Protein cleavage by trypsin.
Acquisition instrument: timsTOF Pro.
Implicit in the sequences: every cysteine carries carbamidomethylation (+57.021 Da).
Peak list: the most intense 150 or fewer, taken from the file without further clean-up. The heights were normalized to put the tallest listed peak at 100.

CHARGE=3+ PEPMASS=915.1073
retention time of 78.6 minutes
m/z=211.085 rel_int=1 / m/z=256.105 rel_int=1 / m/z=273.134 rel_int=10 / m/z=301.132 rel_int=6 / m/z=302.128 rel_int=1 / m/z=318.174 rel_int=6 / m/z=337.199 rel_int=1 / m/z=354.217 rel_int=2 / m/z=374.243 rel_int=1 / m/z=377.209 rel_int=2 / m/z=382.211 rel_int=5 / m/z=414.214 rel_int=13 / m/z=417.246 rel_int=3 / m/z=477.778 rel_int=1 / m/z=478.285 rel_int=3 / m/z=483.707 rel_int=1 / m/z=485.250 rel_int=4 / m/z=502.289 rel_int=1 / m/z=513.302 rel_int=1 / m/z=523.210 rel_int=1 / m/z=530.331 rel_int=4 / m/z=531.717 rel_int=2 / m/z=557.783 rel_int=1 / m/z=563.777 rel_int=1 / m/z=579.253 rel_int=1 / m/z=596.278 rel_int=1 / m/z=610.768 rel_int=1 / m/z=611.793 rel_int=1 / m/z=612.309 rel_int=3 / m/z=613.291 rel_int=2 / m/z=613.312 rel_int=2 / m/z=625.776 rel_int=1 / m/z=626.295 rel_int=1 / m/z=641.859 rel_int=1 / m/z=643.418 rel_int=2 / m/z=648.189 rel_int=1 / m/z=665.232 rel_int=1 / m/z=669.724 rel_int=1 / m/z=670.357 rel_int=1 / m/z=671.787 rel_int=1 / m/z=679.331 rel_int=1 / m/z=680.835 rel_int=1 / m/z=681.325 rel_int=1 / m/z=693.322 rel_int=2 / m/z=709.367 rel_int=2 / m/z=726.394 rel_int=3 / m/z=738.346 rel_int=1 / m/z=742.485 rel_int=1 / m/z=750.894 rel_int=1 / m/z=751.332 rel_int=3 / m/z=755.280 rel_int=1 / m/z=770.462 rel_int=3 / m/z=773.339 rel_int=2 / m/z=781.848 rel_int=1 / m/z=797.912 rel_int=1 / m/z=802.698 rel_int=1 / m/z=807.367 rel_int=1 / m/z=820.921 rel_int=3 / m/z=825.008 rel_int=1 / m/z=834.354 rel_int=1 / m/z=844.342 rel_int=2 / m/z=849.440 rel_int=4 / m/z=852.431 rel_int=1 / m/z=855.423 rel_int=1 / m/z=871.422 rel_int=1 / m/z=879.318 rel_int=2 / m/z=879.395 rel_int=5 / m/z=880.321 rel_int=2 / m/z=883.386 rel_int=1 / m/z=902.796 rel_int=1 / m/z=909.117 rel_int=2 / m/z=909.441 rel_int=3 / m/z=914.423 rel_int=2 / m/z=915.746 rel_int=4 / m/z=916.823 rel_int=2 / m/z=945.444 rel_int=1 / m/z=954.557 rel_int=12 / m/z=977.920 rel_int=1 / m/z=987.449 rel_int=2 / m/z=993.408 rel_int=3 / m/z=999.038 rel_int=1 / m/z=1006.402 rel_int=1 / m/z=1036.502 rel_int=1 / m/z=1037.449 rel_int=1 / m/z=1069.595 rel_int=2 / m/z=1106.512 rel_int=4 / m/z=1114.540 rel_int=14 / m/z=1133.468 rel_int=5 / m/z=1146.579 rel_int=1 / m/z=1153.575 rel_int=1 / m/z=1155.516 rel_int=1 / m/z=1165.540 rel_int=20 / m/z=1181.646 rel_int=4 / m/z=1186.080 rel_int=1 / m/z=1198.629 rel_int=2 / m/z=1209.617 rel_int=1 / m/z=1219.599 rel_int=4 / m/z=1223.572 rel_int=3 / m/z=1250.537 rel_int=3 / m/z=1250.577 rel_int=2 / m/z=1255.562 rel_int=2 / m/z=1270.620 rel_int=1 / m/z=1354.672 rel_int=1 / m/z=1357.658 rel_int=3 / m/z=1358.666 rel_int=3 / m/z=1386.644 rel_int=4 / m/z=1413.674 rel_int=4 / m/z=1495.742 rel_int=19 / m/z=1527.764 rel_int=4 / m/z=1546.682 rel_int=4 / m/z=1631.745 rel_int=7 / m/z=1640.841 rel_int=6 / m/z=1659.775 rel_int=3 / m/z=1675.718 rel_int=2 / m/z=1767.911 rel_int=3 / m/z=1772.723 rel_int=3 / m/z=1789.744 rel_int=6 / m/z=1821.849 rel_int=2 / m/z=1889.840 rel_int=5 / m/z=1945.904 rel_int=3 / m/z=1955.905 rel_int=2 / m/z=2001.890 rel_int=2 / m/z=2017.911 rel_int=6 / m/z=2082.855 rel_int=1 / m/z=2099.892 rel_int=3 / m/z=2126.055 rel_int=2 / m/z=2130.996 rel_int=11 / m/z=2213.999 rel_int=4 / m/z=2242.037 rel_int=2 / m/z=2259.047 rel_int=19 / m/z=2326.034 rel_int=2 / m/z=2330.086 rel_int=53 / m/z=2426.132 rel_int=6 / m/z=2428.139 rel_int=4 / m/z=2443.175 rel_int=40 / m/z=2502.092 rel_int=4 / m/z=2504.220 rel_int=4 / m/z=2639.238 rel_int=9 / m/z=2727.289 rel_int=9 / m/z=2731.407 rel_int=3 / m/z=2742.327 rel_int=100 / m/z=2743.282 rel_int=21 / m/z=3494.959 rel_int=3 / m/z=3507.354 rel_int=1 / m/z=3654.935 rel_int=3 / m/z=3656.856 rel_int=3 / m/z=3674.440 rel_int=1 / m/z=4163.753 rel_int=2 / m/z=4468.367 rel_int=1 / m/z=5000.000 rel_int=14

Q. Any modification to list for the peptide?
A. No modifications to list.

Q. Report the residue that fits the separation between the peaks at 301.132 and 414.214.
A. The two peaks differ by 113.082; this matches leucine or isoleucine (L/I), residue mass 113.084.

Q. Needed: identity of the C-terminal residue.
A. K = lysine.

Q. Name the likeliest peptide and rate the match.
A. NWLAQLQCHAYCEDPDVILVGNK, 99%

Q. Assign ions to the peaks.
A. a2 273.134; b2 301.132; y3 318.174; b3 414.214; y4 417.246; y9 2+ 477.778; b4 485.250; y5-NH3 513.302; y5 530.331; b5-NH3 596.278; b10 2+ 611.793; y6 643.418; b11 2+ 693.322; b6-NH3 709.367; b6 726.394; y7 742.485; b12 2+ 773.339; precursor-NH3 3+ 909.441; y16 2+ 945.444; y9 954.557; y10 1069.595; b19-NH3 2+ 1155.516; y20 2+ 1165.540; y11 1198.629; y12 1358.666; b14-NH3 1772.723; b14 1789.744; y16 1889.840; y17 2017.911; b17-H2O 2082.855; y18 2130.996; b18 2213.999; y19-NH3 2242.037; y19 2259.047; y20 2330.086; b20 2426.132; y21 2443.175; precursor 2743.282

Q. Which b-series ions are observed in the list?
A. b2, b3, b4, b6, b10, b11, b12, b14, b18 and b20.

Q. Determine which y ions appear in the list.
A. y3, y4, y5, y6, y7, y9, y10, y11, y12, y16, y17, y18, y19, y20 and y21.

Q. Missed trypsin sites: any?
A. No missed cleavages.